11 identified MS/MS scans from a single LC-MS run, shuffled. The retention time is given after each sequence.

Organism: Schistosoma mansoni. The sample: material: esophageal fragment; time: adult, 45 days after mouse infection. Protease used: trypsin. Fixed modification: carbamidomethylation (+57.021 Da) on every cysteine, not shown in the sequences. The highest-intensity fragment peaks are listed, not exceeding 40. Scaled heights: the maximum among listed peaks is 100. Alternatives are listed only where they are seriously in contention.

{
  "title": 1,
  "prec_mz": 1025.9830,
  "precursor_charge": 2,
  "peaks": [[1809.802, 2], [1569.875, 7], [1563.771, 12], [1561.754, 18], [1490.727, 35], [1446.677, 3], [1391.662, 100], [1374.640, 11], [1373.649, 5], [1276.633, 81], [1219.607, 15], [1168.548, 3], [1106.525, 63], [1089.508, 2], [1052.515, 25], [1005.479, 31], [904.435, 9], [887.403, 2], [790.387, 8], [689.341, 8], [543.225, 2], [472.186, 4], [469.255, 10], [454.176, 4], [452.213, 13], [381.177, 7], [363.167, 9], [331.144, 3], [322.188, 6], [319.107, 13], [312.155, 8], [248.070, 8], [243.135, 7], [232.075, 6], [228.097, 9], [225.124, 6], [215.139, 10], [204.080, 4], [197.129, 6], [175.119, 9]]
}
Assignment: ELSCAVDGLTTNTGYFFR
P(correct): 0.99
Peak identities: 175.119 y1+, 204.080 internal CA-CO, 215.139 a2+, 225.124 b2-H2O+, 232.075 internal CA, 243.135 b2+, 248.070 internal SC, 312.155 b3-H2O+, 319.107 internal SCA, 322.188 y2+, 331.144 internal CAV, 469.255 y3+, 472.186 b4-H2O+, 543.225 b5-H2O+, 689.341 y5+, 790.387 y6+, 887.403 y7-NH3+, 904.435 y7+, 1005.479 y8+, 1089.508 y9-NH3+, 1106.525 y9+, 1219.607 y10+, 1276.633 y11+, 1373.649 y12-H2O+, 1374.640 y12-NH3+, 1391.662 y12+, 1490.727 y13+, 1561.754 y14+
Retention time: 66.2 min

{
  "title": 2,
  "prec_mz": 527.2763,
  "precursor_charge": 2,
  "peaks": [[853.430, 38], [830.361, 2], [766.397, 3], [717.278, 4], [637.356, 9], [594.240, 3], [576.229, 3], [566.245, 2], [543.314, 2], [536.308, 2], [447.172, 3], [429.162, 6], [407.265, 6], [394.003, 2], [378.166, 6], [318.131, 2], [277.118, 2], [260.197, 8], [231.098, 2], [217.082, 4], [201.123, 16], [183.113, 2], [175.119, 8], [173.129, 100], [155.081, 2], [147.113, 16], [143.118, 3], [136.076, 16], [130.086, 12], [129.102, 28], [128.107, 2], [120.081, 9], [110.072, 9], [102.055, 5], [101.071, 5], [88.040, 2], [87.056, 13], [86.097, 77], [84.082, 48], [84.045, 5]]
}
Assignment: SLSETEFIK
P(correct): 0.99
Peak identities: 84.045 imm. E-H2O, 84.082 imm. K-NH3, 86.097 imm. L/I, 102.055 imm. E, 120.081 imm. F, 129.102 y1-H2O+, 130.086 y1-NH3+, 147.113 y1+, 173.129 a2+, 183.113 b2-H2O+, 201.123 b2+, 217.082 internal SE, 231.098 internal ET, 260.197 y2+, 277.118 internal EF, 318.131 internal SET, 378.166 internal TEF, 407.265 y3+, 447.172 internal SETE, 536.308 y4+, 637.356 y5+, 766.397 y6+, 853.430 y7+
Retention time: 41.8 min

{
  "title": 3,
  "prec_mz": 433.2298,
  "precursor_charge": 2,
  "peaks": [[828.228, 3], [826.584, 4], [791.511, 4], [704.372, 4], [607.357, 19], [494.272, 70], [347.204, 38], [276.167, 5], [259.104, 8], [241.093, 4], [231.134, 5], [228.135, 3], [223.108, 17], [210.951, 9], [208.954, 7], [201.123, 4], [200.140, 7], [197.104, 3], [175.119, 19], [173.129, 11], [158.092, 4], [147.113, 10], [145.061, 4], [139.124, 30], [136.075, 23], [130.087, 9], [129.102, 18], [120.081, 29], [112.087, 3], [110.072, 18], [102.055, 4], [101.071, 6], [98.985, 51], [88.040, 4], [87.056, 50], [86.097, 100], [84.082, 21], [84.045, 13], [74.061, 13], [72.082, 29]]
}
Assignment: GSNLFATR
P(correct): 0.99
Peak identities: 74.061 imm. T, 86.097 imm. L/I, 87.056 imm. N, 112.087 imm. R-NH3, 120.081 imm. F, 145.061 b2+, 158.092 y1-NH3+, 175.119 y1+, 200.140 internal NL-CO, 228.135 internal NL, 241.093 b3-H2O+, 259.104 b3+, 276.167 y2+, 347.204 y3+, 494.272 y4+, 607.357 y5+, 704.372 y6-NH3+
Retention time: 33.2 min

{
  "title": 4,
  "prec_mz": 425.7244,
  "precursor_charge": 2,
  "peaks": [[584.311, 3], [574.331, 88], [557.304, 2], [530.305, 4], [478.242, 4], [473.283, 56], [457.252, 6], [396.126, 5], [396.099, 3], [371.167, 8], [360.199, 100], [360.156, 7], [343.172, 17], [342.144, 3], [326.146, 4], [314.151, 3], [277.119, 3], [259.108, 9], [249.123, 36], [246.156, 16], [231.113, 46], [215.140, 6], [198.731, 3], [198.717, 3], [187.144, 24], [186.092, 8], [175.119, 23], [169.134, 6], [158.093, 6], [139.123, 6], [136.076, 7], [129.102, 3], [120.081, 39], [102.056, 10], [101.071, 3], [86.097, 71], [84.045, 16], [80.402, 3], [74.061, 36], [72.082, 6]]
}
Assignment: EFTINAR
P(correct): 0.99
Peak identities: 74.061 imm. T, 84.045 imm. E-H2O, 86.097 imm. L/I, 102.056 a1+, 120.081 imm. F, 158.093 y1-NH3+, 175.119 y1+, 187.144 internal TI-CO, 215.140 internal TI, 246.156 y2+, 249.123 a2+, 259.108 b2-H2O+, 277.119 b2+, 343.172 y3-NH3+, 360.156 b3-H2O+, 360.199 y3+, 473.283 y4+, 557.304 y5-NH3+, 574.331 y5+
Retention time: 33.7 min

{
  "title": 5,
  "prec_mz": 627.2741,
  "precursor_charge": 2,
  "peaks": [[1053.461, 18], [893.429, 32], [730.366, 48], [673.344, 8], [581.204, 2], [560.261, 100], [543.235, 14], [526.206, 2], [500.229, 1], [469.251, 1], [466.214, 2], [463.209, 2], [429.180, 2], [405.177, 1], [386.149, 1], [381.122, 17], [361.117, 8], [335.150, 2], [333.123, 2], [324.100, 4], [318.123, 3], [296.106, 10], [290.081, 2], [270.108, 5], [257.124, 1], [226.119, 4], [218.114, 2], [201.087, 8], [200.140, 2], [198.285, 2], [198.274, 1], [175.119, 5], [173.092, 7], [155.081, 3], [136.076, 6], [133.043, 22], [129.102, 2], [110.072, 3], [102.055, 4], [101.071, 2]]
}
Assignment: AECYGIPQCR
P(correct): 0.99
Peak identities: 101.071 imm. Q, 102.055 imm. E, 133.043 imm. C(cam), 136.076 imm. Y, 173.092 a2+, 175.119 y1+, 201.087 b2+, 226.119 internal PQ, 290.081 internal EC, 296.106 internal CY-CO, 318.123 y2-NH3+, 324.100 internal CY, 333.123 a3+, 335.150 y2+, 361.117 b3+, 381.122 internal CYG, 386.149 internal PQC, 463.209 y3+, 543.235 y4-NH3+, 560.261 y4+, 581.204 b5+, 673.344 y5+, 730.366 y6+, 893.429 y7+, 1053.461 y8+
Retention time: 33.7 min

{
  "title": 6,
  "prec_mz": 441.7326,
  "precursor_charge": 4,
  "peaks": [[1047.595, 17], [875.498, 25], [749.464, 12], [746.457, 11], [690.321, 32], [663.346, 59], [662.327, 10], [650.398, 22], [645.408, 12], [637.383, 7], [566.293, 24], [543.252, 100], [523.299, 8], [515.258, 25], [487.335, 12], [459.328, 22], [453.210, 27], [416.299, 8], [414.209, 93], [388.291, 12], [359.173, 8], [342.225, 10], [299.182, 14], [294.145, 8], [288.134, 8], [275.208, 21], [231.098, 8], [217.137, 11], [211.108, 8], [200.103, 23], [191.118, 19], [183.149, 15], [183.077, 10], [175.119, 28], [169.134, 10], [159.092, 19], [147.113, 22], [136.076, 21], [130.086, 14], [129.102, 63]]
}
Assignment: RAADEFAQETWAIKK
P(correct): 0.99
Peak identities: 129.102 y1-H2O+, 130.086 y1-NH3+, 147.113 y1+, 159.092 imm. W, 200.103 internal AQ, 231.098 internal ET, 275.208 y2+, 288.134 internal TW, 299.182 b3+, 359.173 internal TWA, 388.291 y3+, 414.209 b4+, 459.328 y4+, 515.258 a5+, 543.252 b5+, 645.408 y5+, 662.327 a6+, 690.321 b6+, 746.457 y6+, 875.498 y7+
Retention time: 39.9 min

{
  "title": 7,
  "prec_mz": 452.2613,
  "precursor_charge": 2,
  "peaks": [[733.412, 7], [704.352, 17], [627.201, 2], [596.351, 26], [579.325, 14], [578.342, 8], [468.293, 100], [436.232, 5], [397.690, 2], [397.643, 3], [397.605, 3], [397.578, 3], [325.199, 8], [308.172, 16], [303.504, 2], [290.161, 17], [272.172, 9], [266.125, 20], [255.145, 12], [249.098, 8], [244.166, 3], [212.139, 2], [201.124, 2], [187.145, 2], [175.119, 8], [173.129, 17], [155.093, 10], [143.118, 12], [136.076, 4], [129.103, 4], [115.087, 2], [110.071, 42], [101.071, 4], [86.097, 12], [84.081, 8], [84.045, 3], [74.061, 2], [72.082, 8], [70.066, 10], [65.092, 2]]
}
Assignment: GIHQPVPR
P(correct): 0.99
Peak identities: 70.066 imm. P, 72.082 imm. V, 84.045 imm. Q-NH3, 86.097 imm. L/I, 101.071 imm. Q, 110.071 imm. H, 143.118 a2+, 175.119 y1+, 255.145 y2-NH3+, 266.125 internal HQ, 272.172 y2+, 290.161 b3-H2O+, 308.172 b3+, 436.232 b4+, 468.293 y4+, 579.325 y5-NH3+, 596.351 y5+, 733.412 y6+
Retention time: 20.0 min

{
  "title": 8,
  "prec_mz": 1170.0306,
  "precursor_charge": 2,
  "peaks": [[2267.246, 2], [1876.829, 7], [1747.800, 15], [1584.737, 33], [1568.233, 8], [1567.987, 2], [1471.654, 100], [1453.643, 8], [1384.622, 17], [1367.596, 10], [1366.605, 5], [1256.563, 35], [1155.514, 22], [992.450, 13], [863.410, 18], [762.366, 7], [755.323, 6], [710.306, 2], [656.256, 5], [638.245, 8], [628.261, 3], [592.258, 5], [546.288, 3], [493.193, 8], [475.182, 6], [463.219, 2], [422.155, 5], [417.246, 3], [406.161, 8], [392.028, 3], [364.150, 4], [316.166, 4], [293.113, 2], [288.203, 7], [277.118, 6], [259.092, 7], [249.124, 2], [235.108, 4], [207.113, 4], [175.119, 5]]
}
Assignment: VSFEEYISQTYETSEEELR
P(correct): 0.99
Peak identities: 175.119 y1+, 207.113 internal SF-CO, 235.108 internal SF, 249.124 internal FE-CO, 259.092 internal EE, 277.118 internal FE, 288.203 y2+, 293.113 internal EY, 316.166 b3-H2O+, 364.150 internal SFE, 406.161 internal FEE, 417.246 y3+, 422.155 internal EEY, 463.219 b4+, 493.193 internal SFEE, 546.288 y4+, 592.258 b5+, 755.323 b6+, 762.366 y6+, 863.410 y7+, 992.450 y8+, 1155.514 y9+, 1256.563 y10+, 1366.605 y11-H2O+, 1367.596 y11-NH3+, 1384.622 y11+, 1453.643 y12-H2O+, 1471.654 y12+, 1584.737 y13+, 1747.800 y14+, 1876.829 y15+
Retention time: 72.9 min

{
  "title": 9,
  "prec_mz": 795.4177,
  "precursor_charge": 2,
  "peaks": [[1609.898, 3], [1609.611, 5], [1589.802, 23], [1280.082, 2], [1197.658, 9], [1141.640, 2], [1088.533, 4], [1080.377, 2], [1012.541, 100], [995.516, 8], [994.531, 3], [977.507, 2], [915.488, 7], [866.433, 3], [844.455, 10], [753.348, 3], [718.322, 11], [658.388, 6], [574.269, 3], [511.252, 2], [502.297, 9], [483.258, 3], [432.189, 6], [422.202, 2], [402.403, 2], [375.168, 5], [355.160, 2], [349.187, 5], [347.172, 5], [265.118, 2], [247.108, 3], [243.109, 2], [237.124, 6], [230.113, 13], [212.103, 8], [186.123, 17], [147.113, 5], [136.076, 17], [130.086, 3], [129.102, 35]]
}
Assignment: GATYGKPAGEGVNQLK
P(correct): 0.99
Peak identities: 129.102 y1-H2O+, 130.086 y1-NH3+, 136.076 imm. Y, 147.113 y1+, 186.123 internal GK, 212.103 b3-H2O+, 230.113 b3+, 237.124 internal TY-CO, 243.109 internal NQ, 247.108 internal TY-H2O, 265.118 internal TY, 349.187 internal YGK, 355.160 internal PAGE, 375.168 b4-H2O+, 432.189 b5-H2O+, 502.297 y4+, 511.252 internal PAGEGV, 658.388 y6+, 844.455 y8+, 915.488 y9+, 994.531 y10-H2O+, 995.516 y10-NH3+, 1012.541 y10+, 1088.533 b12+, 1197.658 y12+
Retention time: 27.2 min

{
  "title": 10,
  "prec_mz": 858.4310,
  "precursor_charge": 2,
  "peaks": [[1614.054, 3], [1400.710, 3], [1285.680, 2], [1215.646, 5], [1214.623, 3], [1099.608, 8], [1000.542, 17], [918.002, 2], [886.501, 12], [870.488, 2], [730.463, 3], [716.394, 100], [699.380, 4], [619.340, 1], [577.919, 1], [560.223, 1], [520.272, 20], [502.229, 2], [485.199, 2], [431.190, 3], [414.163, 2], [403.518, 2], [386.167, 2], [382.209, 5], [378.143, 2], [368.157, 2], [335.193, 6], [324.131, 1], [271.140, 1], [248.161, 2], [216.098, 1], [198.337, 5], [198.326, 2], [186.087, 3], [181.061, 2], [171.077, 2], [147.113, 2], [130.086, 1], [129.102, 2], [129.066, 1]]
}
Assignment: AGSTNADVNGIPVGQSTK
P(correct): 0.99
Peak identities: 129.066 b2+, 129.102 y1-H2O+, 130.086 y1-NH3+, 147.113 y1+, 186.087 internal NA, 216.098 b3+, 248.161 y2+, 271.140 internal VNG, 335.193 y3+, 382.209 internal NGIP, 386.167 internal DVNG, 414.163 b5-NH3+, 431.190 b5+, 485.199 b6-NH3+, 502.229 b6+, 520.272 y5+, 619.340 y6+, 716.394 y7+, 886.501 y9+, 1000.542 y10+, 1099.608 y11+, 1285.680 y13+
Retention time: 33.4 min

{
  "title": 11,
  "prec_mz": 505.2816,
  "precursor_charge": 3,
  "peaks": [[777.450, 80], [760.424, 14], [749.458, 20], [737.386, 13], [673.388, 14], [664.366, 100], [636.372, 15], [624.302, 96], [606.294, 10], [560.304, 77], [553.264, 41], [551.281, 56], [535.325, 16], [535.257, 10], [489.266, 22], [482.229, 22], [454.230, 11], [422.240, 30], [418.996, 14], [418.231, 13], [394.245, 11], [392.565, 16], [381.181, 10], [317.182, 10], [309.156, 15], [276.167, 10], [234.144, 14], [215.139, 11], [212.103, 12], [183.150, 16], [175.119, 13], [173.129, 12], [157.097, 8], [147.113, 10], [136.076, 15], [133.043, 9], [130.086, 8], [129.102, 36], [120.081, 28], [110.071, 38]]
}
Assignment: LPPNIEIIAATM(+15.99)SK
P(correct): 0.99
Peak identities: 129.102 y1-H2O+, 130.086 y1-NH3+, 147.113 y1+, 183.150 a2+, 212.103 internal PN, 234.144 y2+, 309.156 internal PPN, 317.182 y3-CH4SO+, 381.181 y3+, 394.245 a4+, 418.231 y4-CH4SO+, 422.240 b4+, 454.230 internal PNIE, 482.229 y4+, 489.266 y5-CH4SO+, 535.257 y5-H2O+, 535.325 b5+, 551.281 internal PPNIE, 553.264 y5+, 560.304 y6-CH4SO+, 606.294 y6-H2O+, 624.302 y6+, 636.372 a6+, 664.366 b6+, 673.388 y7-CH4SO+, 737.386 y7+, 749.458 a7+, 760.424 b7-NH3+, 777.450 b7+
Retention time: 54.4 min